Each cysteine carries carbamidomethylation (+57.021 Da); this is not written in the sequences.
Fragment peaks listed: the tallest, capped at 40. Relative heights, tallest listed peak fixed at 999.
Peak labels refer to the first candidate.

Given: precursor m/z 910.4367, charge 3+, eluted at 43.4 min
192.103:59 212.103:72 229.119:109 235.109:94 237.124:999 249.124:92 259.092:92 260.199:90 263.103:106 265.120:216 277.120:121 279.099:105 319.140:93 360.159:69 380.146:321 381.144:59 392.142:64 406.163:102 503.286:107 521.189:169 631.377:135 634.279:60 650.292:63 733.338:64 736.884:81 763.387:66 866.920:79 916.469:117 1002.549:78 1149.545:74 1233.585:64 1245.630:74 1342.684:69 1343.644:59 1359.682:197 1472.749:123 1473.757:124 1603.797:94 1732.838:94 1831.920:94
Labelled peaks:
260.199,y2 +IK
503.286,y4 +NE
631.377,y5 +K
1002.549,y8 +EEI
1245.630,y10 +NE
1359.682,y11 +N
1472.749,y12 +L
736.884,y12^2
1603.797,y13 +M
1732.838,y14 +E
866.920,y14^2
1831.920,y15 +V
916.469,y15^2
265.120,b2 +TY
380.146,b3 +D
237.124,a2
229.119,int. VE
235.109,int. DF-28
249.124,int. FE-28
259.092,int. EE
263.103,int. DF
277.120,int. FE
279.099,int. YD
360.159,int. VEM
406.163,int. FEE
521.189,int. DFEE
1473.757,y12 iso1
Top candidate: TYDFEEIVEMLNNEEEIKNEIK
Reliability: confident, 99%
Formula: C119H185N27O44S
Calculated mass: 2728.2789 Da
Precursor mass error: +3.4 ppm
Share of listed intensity explained: 82%
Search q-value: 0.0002

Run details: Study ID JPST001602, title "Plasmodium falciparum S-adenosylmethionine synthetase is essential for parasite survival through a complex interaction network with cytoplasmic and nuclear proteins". The protease used was trypsin. Peptides were fragmented with HCD.